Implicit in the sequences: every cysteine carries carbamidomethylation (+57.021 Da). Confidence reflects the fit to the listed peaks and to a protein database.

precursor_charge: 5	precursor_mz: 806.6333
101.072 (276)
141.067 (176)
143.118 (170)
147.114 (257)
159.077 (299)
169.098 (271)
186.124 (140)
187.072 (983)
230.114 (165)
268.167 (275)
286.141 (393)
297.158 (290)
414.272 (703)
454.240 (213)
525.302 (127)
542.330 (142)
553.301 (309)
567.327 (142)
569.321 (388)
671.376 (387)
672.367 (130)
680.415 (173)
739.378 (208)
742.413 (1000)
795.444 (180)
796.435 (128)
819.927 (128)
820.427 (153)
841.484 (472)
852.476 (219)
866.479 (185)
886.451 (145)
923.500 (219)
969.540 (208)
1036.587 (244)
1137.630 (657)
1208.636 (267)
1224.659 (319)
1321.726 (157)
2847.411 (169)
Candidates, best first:
1. GEVPAVWLLDAGIITQETLEALAQGTQSPAQVAEQPAVK (confidence 90%)
Mods: none
Monoisotopic mass: 4028.1106 Da
Organism: Homo sapiens
Neutral mass: 4028.130 Da
Assignments: immonium Q (101.072), y1+ (147.114), a2+ (159.077), int(PA) (169.098), b2+ (187.072), int(TQ) (230.114), int(VPA) (268.167), b3+ (286.141), int(PAQ) (297.158), y4+ (414.272), y5-NH3+ (525.302), y5+ (542.330), b6+ (553.301), int(PAVWL) (567.327), y11++ (569.321), y6+ (671.376), int(PAVWLL) (680.415), b7+ (739.378), y7+ (742.413), y16++ (819.927), y16++ M+1 (820.427), y8+ (841.484), b8+ (852.476), y9+ (969.540), y11+ (1137.630), b12+ (1208.636), y12+ (1224.659), b13+ (1321.726)

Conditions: The sample originates from Homo sapiens. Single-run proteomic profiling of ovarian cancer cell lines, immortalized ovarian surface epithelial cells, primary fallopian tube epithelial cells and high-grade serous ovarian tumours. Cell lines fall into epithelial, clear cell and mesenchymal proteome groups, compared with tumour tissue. Experimental condition: material: cell line; clinical group: cervical cancer; strain: ME180. Cleaved with trypsin. Dissociation method: HCD.